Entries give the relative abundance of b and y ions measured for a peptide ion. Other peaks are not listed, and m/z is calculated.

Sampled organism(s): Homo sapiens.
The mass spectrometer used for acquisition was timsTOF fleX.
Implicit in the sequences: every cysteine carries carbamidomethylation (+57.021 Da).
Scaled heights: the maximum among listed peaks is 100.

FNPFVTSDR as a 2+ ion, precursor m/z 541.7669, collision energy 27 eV
1) 262.119 = 10.2 = b2
2) 359.171 = 14.8 = b3
3) 377.178 = 10.4 = y3
4) 478.226 = 18.8 = y4
5) 506.240 = 18.8 = b4
6) 577.294 = 70.7 = y5
7) 605.308 = 2.6 = b5
8) 724.362 = 34.4 = y6
9) 793.388 = 9.1 = b7
10) 821.415 = 100.0 = y7
11) 935.458 = 13.2 = y8

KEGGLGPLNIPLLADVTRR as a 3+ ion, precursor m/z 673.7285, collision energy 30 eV
1) 634.378 = 66.4 = y11 2+
2) 739.446 = 24.8 = y13 2+
3) 752.430 = 31.7 = b8
4) 767.957 = 73.3 = y14 2+
5) 881.520 = 47.5 = y17 2+
6) 943.568 = 51.5 = y8
7) 946.042 = 100.0 = y18 2+
8) 979.557 = 69.3 = b10
9) 1189.694 = 37.6 = b12

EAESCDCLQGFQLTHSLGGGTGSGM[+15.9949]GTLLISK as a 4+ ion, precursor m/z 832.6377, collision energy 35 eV
1) 347.229 = 11.9 = y3
2) 460.313 = 19.6 = y4
3) 468.265 = 50.6 = y9 2+
4) 511.781 = 42.8 = y10 2+
5) 540.292 = 23.8 = y11 2+
6) 573.397 = 21.4 = y5
7) 577.192 = 35.7 = b5
8) 619.326 = 25.0 = y13 2+
9) 647.837 = 39.3 = y14 2+
10) 674.445 = 33.3 = y6
11) 676.348 = 39.9 = y15 2+
12) 692.219 = 48.2 = b6
13) 731.466 = 100.0 = y7
14) 852.250 = 5.4 = b7
15) 878.502 = 13.1 = y8
16) 935.523 = 42.3 = y9
17) 952.001 = 28.0 = y20 2+
18) 965.334 = 25.6 = b8
19) 988.927 = 55.4 = b17 2+
20) 1016.031 = 29.2 = y21 2+
21) 1017.438 = 29.8 = b18 2+
22) 1022.555 = 6.5 = y10
23) 1045.949 = 55.4 = b19 2+
24) 1079.577 = 17.3 = y11
25) 1093.392 = 14.9 = b9
26) 1118.076 = 33.9 = y23 2+
27) 1197.010 = 51.8 = b23 2+
28) 1297.482 = 22.0 = b11

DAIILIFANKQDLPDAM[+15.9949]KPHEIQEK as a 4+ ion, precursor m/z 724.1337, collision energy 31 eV
1) 300.155 = 84.3 = b3
2) 413.239 = 37.2 = b4
3) 517.298 = 19.8 = y4
4) 526.324 = 76.9 = b5
5) 613.814 = 90.1 = y10 2+
6) 639.408 = 20.7 = b6
7) 671.327 = 36.4 = y11 2+
8) 671.872 = 66.1 = b12 2+
9) 719.853 = 100.0 = y12 2+
10) 728.414 = 33.1 = b13 2+
11) 776.395 = 59.5 = y13 2+
12) 786.476 = 27.3 = b7
13) 833.909 = 57.0 = y14 2+
14) 880.452 = 9.1 = y7
15) 897.938 = 19.0 = y15 2+
16) 971.556 = 43.0 = b9
17) 1008.547 = 60.4 = y8
18) 1342.737 = 21.5 = b12

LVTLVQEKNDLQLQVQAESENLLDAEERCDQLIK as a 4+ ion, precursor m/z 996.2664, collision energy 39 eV
1) 427.292 = 10.5 = b4
2) 526.360 = 59.0 = b5
3) 691.388 = 100.0 = b12 2+
4) 811.959 = 47.6 = b14 2+
5) 911.556 = 55.2 = b8
6) 966.970 = 29.5 = y16 2+
7) 1031.491 = 45.7 = y17 2+
8) 1067.010 = 46.7 = y18 2+
9) 1131.039 = 29.5 = y19 2+
10) 1244.603 = 21.9 = y21 2+

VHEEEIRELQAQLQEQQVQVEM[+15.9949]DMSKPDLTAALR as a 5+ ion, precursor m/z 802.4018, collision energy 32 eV
1) 430.277 = 48.0 = y4
2) 632.320 = 47.2 = b10 2+
3) 659.345 = 100.0 = y12 2+
4) 667.839 = 48.0 = b11 2+
5) 731.868 = 44.0 = b12 2+
6) 732.863 = 37.6 = y13 2+
7) 788.410 = 52.8 = b13 2+
8) 797.384 = 89.6 = y14 2+
9) 846.918 = 45.6 = y15 2+
10) 852.439 = 65.6 = b14 2+
11) 856.489 = 10.4 = y8
12) 910.948 = 55.2 = y16 2+
13) 916.961 = 44.0 = b15 2+
14) 960.482 = 38.4 = y17 2+
15) 980.990 = 34.4 = b16 2+
16) 1024.511 = 36.8 = y18 2+
17) 1045.019 = 49.6 = b17 2+
18) 1135.574 = 7.2 = b9

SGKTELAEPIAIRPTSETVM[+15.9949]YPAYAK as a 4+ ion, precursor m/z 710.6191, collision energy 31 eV
1) 381.213 = 48.3 = y3
2) 549.303 = 59.8 = y5
3) 616.330 = 85.1 = b6
4) 687.367 = 98.8 = b7
5) 712.366 = 100.0 = y6
6) 816.410 = 57.5 = b8
7) 859.402 = 81.6 = y7
8) 871.943 = 71.2 = y15 2+
9) 907.461 = 70.1 = y16 2+
10) 1146.083 = 37.9 = b21 2+

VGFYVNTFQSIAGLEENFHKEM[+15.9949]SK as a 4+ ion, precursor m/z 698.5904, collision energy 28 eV
1) 467.229 = 50.8 = b4
2) 510.223 = 41.5 = y4
3) 566.297 = 44.6 = b5
4) 680.340 = 44.6 = b6
5) 732.843 = 81.5 = y12 2+
6) 768.362 = 100.0 = y13 2+
7) 775.377 = 16.1 = y6
8) 781.388 = 36.9 = b7
9) 824.904 = 22.3 = y14 2+
10) 868.420 = 34.6 = y15 2+
11) 922.445 = 24.6 = y7
12) 928.456 = 37.7 = b8
13) 1005.983 = 68.5 = y17 2+
14) 1056.507 = 30.0 = y18 2+
15) 1143.547 = 50.0 = b10
16) 1244.594 = 18.5 = y21 2+

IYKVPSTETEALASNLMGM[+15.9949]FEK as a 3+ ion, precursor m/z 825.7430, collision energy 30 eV
1) 276.155 = 53.8 = y2
2) 395.229 = 75.6 = b7 2+
3) 423.224 = 35.3 = y3
4) 459.750 = 60.5 = b8 2+
5) 504.318 = 27.7 = b4
6) 570.259 = 41.2 = y4
7) 572.262 = 53.8 = y10 2+
8) 574.795 = 54.6 = b10 2+
9) 610.314 = 53.8 = b11 2+
10) 627.281 = 17.7 = y5
11) 628.804 = 53.8 = y11 2+
12) 666.856 = 100.0 = b12 2+
13) 702.374 = 95.8 = b13 2+
14) 745.891 = 88.2 = b14 2+
15) 758.321 = 32.8 = y6
16) 802.912 = 47.9 = b15 2+
17) 859.454 = 53.8 = b16 2+
18) 871.405 = 54.6 = y7
19) 918.493 = 22.7 = b8
20) 924.974 = 47.9 = b17 2+
21) 953.485 = 57.1 = b18 2+
22) 985.448 = 37.8 = y8
23) 986.456 = 30.2 = y18 2+
24) 1027.003 = 47.9 = b19 2+
25) 1072.480 = 33.6 = y9
26) 1100.037 = 55.5 = y20 2+
27) 1100.537 = 52.9 = b20 2+
28) 1143.517 = 9.2 = y10
29) 1148.583 = 65.5 = b10
30) 1165.058 = 74.8 = b21 2+
31) 1219.620 = 36.1 = b11
32) 1256.601 = 17.7 = y11

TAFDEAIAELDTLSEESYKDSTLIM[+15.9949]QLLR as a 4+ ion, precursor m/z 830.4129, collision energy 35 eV
1) 401.287 = 7.7 = y3
2) 529.346 = 58.1 = y4
3) 635.267 = 47.9 = b6
4) 676.381 = 88.0 = y5
5) 748.351 = 44.4 = b7
6) 748.911 = 58.1 = y12 2+
7) 789.465 = 19.7 = y6
8) 792.427 = 79.5 = y13 2+
9) 819.388 = 52.1 = b8
10) 856.948 = 36.7 = y14 2+
11) 902.549 = 52.1 = y7
12) 921.469 = 94.0 = y15 2+
13) 948.431 = 8.5 = b9
14) 964.985 = 39.3 = y16 2+
15) 1072.051 = 29.9 = y18 2+
16) 1090.629 = 17.9 = y9
17) 1129.565 = 59.8 = y19 2+
18) 1176.542 = 37.6 = b11
19) 1277.590 = 100.0 = b12
20) 1286.147 = 17.9 = y22 2+
21) 1333.751 = 25.6 = y11

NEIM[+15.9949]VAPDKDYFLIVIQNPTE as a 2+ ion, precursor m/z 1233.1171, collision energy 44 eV
1) 346.161 = 71.8 = y3
2) 460.204 = 56.3 = y4
3) 588.262 = 26.2 = y5
4) 674.318 = 24.3 = b6
5) 701.346 = 38.8 = y6
6) 800.415 = 100.0 = y7
7) 913.499 = 8.7 = y8
8) 1173.651 = 40.8 = y10